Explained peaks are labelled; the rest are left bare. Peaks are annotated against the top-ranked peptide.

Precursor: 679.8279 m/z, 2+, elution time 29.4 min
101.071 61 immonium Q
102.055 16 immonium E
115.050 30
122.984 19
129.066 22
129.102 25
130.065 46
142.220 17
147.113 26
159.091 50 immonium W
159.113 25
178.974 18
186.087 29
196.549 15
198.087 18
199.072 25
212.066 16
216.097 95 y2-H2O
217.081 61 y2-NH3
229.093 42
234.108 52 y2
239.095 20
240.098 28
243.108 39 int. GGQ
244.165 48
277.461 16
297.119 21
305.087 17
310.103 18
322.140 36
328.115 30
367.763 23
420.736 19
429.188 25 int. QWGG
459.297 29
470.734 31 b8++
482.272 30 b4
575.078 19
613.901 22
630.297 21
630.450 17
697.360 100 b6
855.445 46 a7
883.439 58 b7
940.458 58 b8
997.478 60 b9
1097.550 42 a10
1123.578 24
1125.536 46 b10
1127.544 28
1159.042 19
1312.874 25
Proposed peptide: RPVESQWGGQQS, near certain
PTMs: none
Monoisotopic mass: 1357.6375 Da
Error: +2.8 ppm
Bond coverage: 6 of 11
From protein: Signal transducer and activator of transcription (stat5a, A0A671XXQ2)
Residues the ladder does not order: R1-E4, S5-Q6, Q11-S12

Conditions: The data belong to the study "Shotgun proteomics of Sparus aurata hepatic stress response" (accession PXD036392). Sample species: Sparus aurata. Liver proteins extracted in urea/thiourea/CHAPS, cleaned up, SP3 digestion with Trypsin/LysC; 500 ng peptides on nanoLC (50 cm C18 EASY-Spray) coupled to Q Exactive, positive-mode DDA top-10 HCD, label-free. The enzyme used for digestion was trypsin. These spectra were measured on Q Exactive.